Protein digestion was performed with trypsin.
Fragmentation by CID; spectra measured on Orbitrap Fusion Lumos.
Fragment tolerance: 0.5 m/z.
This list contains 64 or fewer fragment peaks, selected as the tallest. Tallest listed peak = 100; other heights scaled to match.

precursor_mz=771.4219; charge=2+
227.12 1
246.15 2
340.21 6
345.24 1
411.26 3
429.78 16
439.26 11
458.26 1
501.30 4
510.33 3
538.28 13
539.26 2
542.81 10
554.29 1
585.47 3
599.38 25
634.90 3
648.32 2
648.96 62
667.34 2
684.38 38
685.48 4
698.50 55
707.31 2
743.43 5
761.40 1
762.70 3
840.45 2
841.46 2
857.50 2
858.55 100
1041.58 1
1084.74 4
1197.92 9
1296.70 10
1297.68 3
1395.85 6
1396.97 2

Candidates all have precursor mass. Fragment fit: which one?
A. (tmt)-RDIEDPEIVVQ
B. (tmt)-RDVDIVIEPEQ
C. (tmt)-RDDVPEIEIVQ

(A)

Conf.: 0.99
Marked peaks: y_2 246.15, y_3 345.24, y_4 458.26, y_6 684.38, y_9 1041.58, b_2 501.30, b_4 743.43, b_5 858.55, b_5++ 429.78, b_7 1084.74, b_7++ 542.81, b_8++ 599.38, b_9 1296.70, b_9++ 648.96, b_10 1395.85, b_10++ 698.50, y_6-NH3 667.34, b_5-H2O 840.45, b_5-NH3 841.46, y_6 M+1 685.48, b_9 M+1 1297.68, b_10 M+1 1396.97